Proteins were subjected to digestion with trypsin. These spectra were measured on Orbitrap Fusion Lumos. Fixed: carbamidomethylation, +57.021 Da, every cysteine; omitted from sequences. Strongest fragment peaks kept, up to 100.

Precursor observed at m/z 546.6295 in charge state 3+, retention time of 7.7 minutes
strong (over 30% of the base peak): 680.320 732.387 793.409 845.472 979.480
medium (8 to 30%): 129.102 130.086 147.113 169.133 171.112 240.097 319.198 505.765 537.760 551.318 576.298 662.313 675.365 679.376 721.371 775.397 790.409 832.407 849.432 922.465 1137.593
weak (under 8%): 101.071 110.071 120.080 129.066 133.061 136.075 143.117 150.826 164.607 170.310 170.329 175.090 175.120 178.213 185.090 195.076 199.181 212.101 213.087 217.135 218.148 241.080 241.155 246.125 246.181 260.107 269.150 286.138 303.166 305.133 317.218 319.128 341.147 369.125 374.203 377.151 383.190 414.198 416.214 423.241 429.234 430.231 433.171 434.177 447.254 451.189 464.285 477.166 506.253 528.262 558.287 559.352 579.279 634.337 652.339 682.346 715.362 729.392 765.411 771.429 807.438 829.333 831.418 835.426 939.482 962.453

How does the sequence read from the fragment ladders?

Precursor m/z 546.6295, charge 3+, neutral mass 1636.867 Da.

In the y series, reading runs from the C-terminus and begins at water plus a proton (19.018):
y1 147.113: +128.095 = K
y2 218.148: +71.035 = A
y3 319.198: +101.050 = T
y4 447.254: +128.056 = Q
y5 576.298: +129.044 = E
y6 675.365: +99.067 = V
y7 732.387: +57.022 = G
y8 845.472: +113.085 = L/I
The gap from the last y ion to the whole peptide (MH+) is 792.40, which corresponds to residues left unassigned

From a start of one proton (1.007), the b ions read from the N-terminal end:
b 416.214: +415.207 = residues left unassigned
b 579.279: +163.065 = Y
b 680.320: +101.041 = T
b 793.409: +113.089 = L/I

Together the steps give (415.207 Da)YTLLGVEQTAK, with each open stretch written as its mass. L stands for leucine or isoleucine, which have the same mass.

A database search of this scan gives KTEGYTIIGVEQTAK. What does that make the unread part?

- KTEG: calculated 415.207, observed 415.207
Total: 1636.867 Da calculated, 1636.867 Da from the precursor.

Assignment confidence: near certain, 99%
Fragment ions:
732.387	y7
793.409	b7
680.320	b6
845.472	y8
662.313	b6-H2O
576.298	y5
147.113	y1
129.102	y1-H2O
775.397	b7-H2O
171.112	IG internal
675.365	y6
130.086	y1-NH3
319.198	y3
558.287	y5-H2O
579.279	b5
136.075	immonium Y
416.214	b4
101.071	immonium Q
447.254	y4
286.138	GVE internal
765.411	a7
143.117	IG-CO internal
414.198	GVEQ internal
430.231	y4-NH3
218.148	y2
423.241	y8²⁺
715.362	y7-NH3